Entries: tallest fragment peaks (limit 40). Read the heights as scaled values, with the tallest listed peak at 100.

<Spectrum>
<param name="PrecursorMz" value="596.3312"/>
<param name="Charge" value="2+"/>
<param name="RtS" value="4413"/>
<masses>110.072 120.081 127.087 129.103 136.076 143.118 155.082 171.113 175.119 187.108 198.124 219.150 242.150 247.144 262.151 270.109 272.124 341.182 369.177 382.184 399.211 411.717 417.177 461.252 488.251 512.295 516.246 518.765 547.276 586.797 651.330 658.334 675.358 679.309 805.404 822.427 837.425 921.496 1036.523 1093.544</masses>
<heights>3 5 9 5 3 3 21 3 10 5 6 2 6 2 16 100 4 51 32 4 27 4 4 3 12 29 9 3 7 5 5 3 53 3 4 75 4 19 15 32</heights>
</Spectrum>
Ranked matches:
1. GIALWGGDKFK [high, 90%]
Calculated monoisotopic mass: 1190.6448 Da
Error: +2.6 ppm
Intensity explained: 4%
Backbone bonds with an ion: 3 of 10
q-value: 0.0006
From protein: Eukaryotic translation initiation factor 3 subunit B (Eif3b, Q8JZQ9)
Residues: 345-355
Measured neutral mass: 1190.648 Da
Order not shown by the fragments: G1-I2, W5-K11
Fragment matches: 120.081 [imm F], 129.103 [y1-H2O], 143.118 [a2], 171.113 [b2], 242.150 [b3], 837.425 [y7]

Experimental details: organism=Mus musculus. Conditions of this sample: genotype: wild type; health: healthy. Digested with trypsin. Spectra were recorded on Q Exactive HF-X using HCD fragmentation.